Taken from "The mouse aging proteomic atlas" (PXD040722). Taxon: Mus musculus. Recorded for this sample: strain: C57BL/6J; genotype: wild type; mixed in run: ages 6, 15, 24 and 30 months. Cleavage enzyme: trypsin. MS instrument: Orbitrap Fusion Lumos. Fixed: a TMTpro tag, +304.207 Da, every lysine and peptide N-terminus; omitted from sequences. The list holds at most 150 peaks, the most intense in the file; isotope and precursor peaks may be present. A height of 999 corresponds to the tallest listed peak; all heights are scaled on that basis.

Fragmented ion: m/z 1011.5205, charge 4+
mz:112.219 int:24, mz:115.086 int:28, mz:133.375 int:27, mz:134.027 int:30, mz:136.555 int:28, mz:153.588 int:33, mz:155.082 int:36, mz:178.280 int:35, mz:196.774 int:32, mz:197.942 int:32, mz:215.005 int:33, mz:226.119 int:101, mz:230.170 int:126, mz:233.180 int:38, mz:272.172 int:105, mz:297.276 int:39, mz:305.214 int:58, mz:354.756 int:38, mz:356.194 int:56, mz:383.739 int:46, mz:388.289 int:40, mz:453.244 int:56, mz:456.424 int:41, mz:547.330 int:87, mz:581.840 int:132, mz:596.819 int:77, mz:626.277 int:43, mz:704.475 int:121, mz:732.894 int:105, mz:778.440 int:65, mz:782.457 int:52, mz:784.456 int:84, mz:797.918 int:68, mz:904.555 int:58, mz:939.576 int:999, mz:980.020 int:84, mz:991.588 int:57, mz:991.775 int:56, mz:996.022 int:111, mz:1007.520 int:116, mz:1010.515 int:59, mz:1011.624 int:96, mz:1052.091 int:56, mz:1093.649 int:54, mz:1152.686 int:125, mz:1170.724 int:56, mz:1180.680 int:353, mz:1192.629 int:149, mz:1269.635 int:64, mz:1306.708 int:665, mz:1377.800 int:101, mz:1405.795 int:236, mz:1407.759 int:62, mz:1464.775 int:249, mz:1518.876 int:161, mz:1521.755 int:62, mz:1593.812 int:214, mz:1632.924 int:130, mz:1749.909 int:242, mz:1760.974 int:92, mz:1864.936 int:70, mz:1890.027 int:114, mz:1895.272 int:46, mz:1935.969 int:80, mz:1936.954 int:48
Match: SKDPGSPQLNQEAM[+15.9949]ADGVEGTPW[+31.9898]SAEKPR, probability 0.90
Mods: oxidation on M14 and dioxidation on W23
Calculated mass: 4042.0524 Da
Intensity explained: 74%
Cleavages seen: 19 of 28
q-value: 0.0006
Precursor neutral mass: 4042.053 Da
Order taken from the database: S1-D3, P4-G5, P7-Q8, A13-M14, G17-V18, P22-W23, A25-E26, P28-R29
Peak annotations: 939.576 [b3] | 1306.708 [y8] | 1180.680 [b6] | 1464.775 [y10] | 1749.909 [y13] | 1405.795 [b8] | 1593.812 [y11] | 1518.876 [b9] | 1192.629 [y7-NH3] | 581.840 [b6-H2O++] | 1632.924 [b10] | 1152.686 [a6] | 704.475 [y3] | 1890.027 [b12] | 732.894 [y10++] | 272.172 [y2] | 1377.800 [a8] | 226.119 [PQ internal] | 1760.974 [b11] | 547.330 [b5++] | 1935.969 [y15] | 596.819 [y7-NH3++] | 1864.936 [y14] | 1407.759 [y9] | 904.555 [y5] | 305.214 [tag ion] | 991.588 [y6] | 356.194 [QLN internal] | 453.244 [PQLN internal] | 1093.649 [b5] | 155.082 [PG internal]